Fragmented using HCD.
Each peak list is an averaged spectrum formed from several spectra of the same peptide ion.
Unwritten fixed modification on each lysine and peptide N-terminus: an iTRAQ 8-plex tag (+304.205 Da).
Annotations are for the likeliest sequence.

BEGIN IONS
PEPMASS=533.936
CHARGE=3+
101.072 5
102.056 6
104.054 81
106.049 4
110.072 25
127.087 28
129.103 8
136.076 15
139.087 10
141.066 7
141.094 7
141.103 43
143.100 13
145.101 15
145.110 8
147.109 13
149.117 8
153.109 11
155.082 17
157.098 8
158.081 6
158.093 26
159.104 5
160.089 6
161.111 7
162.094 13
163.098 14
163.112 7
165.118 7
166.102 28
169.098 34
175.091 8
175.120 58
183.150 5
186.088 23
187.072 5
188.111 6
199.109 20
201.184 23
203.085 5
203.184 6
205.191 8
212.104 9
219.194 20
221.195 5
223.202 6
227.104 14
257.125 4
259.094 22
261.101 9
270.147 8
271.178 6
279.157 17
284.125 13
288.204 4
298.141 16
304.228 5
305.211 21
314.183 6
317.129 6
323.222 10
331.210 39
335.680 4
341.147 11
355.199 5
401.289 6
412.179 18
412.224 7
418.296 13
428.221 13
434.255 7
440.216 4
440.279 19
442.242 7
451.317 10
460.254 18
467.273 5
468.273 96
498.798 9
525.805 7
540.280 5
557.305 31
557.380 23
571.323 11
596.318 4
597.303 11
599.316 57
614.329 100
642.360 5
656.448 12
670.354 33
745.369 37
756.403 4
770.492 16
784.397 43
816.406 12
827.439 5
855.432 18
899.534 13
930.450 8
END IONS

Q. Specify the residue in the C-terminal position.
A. Arginine [R].

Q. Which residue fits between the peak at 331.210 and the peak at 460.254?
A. For a gap of 129.044, the match is glutamate (E), with residue mass 129.043.

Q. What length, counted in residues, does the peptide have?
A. Length: 12 residues.

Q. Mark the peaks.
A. y(1) = 175.120, y(3) = 331.210, y(4) = 460.254, y(5) = 557.305, y(5)++ = 279.157, y(6) = 614.329, y(7) = 745.369, y(8) = 816.406, y(9) = 930.450, b(1) = 468.273, b(2) = 599.316, b(3) = 670.354, b(4) = 784.397, b(5) = 855.432, y(1)-NH3 = 158.093, y(3)-NH3 = 314.183, y(4)-H2O = 442.242, y(5)-NH3 = 540.280, y(6)-H2O = 596.318, y(6)-NH3 = 597.303, a(1) = 440.279, a(2) = 571.323, a(3) = 642.360, a(4) = 756.403, a(5) = 827.439, int(GP-CO) = 127.087, int(GV-CO) = 129.103, int(GP) = 155.082, int(GV) = 157.098, int(MA-CO) = 175.091, int(AN) = 186.088, int(EG) = 187.072, int(PE-CO) = 199.109, int(MA) = 203.085, int(PE) = 227.104, int(ANA) = 257.125, int(GPE) = 284.125, int(MAN) = 317.129, int(GPEG) = 341.147, imm. E = 102.056, imm. M = 104.054, imm. Y = 136.076, whole tag = 305.211

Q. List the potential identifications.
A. YMANAMGPEGVR (0.99)

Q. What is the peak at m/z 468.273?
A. m/z: 468.273 | Ion: b(1) | Description: the first residue (Y), charge 1+

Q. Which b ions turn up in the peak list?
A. b1, b2, b3, b4 and b5.